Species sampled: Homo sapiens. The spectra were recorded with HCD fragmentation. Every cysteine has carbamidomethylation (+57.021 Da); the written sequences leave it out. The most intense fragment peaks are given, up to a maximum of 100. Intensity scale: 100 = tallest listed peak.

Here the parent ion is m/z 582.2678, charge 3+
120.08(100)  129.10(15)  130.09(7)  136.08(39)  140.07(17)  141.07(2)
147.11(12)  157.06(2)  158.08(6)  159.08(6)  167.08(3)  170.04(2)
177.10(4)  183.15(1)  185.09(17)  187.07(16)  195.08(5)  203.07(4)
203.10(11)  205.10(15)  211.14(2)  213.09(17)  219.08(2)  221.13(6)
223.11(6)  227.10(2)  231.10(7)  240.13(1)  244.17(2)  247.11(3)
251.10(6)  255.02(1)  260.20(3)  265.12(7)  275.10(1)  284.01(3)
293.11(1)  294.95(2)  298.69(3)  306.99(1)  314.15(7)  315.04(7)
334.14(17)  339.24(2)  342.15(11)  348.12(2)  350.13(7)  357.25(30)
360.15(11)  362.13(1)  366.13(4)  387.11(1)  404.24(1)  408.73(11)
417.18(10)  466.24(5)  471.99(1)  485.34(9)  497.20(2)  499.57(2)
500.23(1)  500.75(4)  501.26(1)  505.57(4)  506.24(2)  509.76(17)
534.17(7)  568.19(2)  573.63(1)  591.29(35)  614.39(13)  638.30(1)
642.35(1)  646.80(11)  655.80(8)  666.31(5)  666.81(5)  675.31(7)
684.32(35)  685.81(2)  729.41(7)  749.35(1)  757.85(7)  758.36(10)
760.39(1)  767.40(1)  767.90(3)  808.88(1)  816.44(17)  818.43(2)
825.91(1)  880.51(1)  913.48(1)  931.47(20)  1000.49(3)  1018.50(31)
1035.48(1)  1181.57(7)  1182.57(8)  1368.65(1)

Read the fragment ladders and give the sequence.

From precursor m/z 582.2678 and charge 3+, the neutral mass comes to 1743.782 Da.

Start at 19.018 (water plus a proton) and follow the y series from the C-terminus:
y1 147.11: +128.09 = K
y2 260.20: +113.09 = L/I
y3 357.25: +97.05 = P
y4 485.34: +128.09 = K
y5 614.39: +129.05 = E
y6 729.41: +115.02 = D
y7 816.44: +87.03 = S
y8 931.47: +115.03 = D
y9 1018.50: +87.03 = S
y10 1181.57: +163.07 = Y
Step from the last y ion to MH+: 563.22 = an unresolved gap

Result: (563.22 Da)YSDSDEKPLK, incomplete where a mass is shown. L is written for L/I.

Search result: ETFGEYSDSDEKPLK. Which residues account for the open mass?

ETFGE weighs 563.223, for the gap of 563.22.
Peptide mass: 1743.784 Da (calculated).

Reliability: confident, 99%
Labelled peaks: 120.08: imm(F); 136.08: imm(Y); 684.32: y12(2+); 591.29: y10(2+); 1018.50: y9; 357.25: y3; 931.47: y8; 334.14: int FGE; 213.09: b2-18; 509.76: y9(2+); 816.44: y7; 187.07: int GE; 129.10: y1-18; 205.10: int FG; 614.39: y5; 147.11: y1; 360.15: b3-18; 646.80: y11-18(2+); 408.73: y7(2+); 203.10: a2; 417.18: b4-18; 758.36: y13(2+) iso1; 485.34: y4; 1182.57: y10 iso1; 655.80: y11(2+); 757.85: y13(2+); 130.09: y1-17; 1181.57: y10; 350.13: int GEY; 265.12: int EY-28; 729.41: y6; 231.10: b2; 675.31: y12-18(2+); 251.10: int YS; 223.11: int YS-28; 159.08: int GE-28; 466.24: y8(2+); 177.10: int FG-28; 500.75: y9-18(2+); 505.57: y13(3+); 366.13: int YSD; 203.07: int SD; 298.69: y5-18(2+); 260.20: y2; 1000.49: y9-18; 211.14: int PL; 339.24: y3-18; 348.12: int YSD-18; 497.20: int FGEY; 183.15: int PL-28; 293.11: int EY; 275.10: int EY-18